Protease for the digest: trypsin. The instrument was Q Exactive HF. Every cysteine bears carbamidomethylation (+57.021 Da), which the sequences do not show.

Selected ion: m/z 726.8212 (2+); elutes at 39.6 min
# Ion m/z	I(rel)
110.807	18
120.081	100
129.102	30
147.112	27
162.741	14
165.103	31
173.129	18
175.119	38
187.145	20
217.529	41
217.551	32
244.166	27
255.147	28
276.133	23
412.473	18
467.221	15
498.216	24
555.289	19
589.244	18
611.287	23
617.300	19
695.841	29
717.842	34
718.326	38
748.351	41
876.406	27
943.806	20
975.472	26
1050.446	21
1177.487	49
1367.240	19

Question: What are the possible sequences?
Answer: FQQDDAHIYCR
Est. probability: 98%

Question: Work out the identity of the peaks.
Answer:
175.119,y1
498.216,y3
611.287,y4
748.351,y5
1177.487,y9
276.133,b2
120.081,F immonium

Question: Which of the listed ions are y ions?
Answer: y1, y3, y4, y5 and y9.